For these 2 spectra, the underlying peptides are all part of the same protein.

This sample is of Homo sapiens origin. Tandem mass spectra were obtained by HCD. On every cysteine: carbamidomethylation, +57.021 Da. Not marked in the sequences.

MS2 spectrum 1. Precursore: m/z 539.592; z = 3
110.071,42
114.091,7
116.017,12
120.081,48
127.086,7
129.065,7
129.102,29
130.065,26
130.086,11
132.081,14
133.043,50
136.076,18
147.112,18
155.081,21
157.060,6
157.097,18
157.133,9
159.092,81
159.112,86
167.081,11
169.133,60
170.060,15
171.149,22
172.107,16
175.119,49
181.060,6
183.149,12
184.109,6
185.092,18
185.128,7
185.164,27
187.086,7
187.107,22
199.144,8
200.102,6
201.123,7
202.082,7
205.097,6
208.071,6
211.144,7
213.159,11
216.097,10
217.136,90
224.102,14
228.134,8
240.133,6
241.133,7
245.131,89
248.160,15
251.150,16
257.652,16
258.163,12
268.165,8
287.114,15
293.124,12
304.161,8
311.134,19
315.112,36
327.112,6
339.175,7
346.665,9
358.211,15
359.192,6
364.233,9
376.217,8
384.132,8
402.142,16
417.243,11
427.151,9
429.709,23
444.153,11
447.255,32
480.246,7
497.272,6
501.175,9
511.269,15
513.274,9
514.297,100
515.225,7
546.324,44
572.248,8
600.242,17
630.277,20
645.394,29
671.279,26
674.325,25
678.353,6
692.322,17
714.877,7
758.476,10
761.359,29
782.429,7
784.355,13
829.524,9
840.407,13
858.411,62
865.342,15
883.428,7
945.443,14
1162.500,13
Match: LMLPGCSPSCPLER [0.99]
Peak identities:
| m/z | ion |
|---|---|
| 175.119 | y1 |
| 304.161 | y2 |
| 417.243 | y3 |
| 514.297 | y4 |
| 257.652 | y4²⁺ |
| 674.325 | y5 |
| 761.359 | y6 |
| 858.411 | y7 |
| 429.709 | y7²⁺ |
| 945.443 | y8 |
| 1162.500 | y10 |
| 630.277 | y11²⁺ |
| 245.131 | b2 |
| 358.211 | b3 |
| 497.272 | y4-NH3 |
| 840.407 | y7-H2O |
| 217.136 | a2 |
| 268.165 | internal-LPG |
| 315.112 | internal-PGC |
| 402.142 | internal-PGCS |
| 133.043 | imm. C(cam) |

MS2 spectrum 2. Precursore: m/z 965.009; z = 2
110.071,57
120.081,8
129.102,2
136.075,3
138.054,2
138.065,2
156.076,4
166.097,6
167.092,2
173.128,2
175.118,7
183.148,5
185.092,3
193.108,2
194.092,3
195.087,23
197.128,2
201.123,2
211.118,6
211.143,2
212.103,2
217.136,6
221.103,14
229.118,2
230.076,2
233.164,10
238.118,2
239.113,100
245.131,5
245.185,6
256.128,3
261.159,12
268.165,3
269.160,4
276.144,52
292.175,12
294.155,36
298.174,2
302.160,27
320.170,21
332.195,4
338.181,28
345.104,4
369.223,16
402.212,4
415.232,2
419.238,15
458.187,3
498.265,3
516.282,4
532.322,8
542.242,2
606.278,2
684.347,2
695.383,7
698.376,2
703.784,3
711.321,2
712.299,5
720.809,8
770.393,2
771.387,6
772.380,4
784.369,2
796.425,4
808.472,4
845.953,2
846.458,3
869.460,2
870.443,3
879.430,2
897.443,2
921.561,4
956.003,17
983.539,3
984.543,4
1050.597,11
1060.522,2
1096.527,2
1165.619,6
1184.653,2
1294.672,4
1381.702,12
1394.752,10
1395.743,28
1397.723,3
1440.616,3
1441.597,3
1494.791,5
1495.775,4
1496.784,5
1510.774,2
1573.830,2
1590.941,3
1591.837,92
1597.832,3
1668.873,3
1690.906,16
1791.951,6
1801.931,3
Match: HTVPLSEDQ(deam)LLYLPFR [0.99]
Peak identities:
| m/z | ion |
|---|---|
| 175.118 | y1 |
| 419.238 | y3 |
| 532.322 | y4 |
| 695.383 | y5 |
| 808.472 | y6 |
| 921.561 | y7 |
| 1050.597 | y8 |
| 1165.619 | y9 |
| 1294.672 | y10 |
| 1381.702 | y11 |
| 1494.791 | y12 |
| 1591.837 | y13 |
| 796.425 | y13²⁺ |
| 1690.906 | y14 |
| 845.953 | y14²⁺ |
| 1791.951 | y15 |
| 239.113 | b2 |
| 338.181 | b3 |
| 879.430 | b8 |
| 1510.774 | b13 |
| 402.212 | y3-NH3 |
| 1573.830 | y13-H2O |
| 221.103 | b2-H2O |
| 320.170 | b3-H2O |
| 211.118 | a2 |
| 956.003 | precursor-H2O²⁺ |
| 173.128 | internal-TV-CO |
| 183.148 | internal-PL-CO |
| 197.128 | internal-VP |
| 201.123 | internal-TV |
| 211.143 | internal-PL |
| 298.174 | internal-TVP |
| 542.242 | internal-PLSED |
| 110.071 | imm. H |
| 120.081 | imm. F |
| 136.075 | imm. Y |
| 846.458 | y14²⁺ iso1 |

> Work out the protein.
Prostatic acid phosphatase (ACP3, P15309).

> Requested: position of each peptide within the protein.
HTVPLSEDQLLYLPFR (144-159), LMLPGCSPSCPLER (342-355).

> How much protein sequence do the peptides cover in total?
That is 30 of 386 residues, so 8%.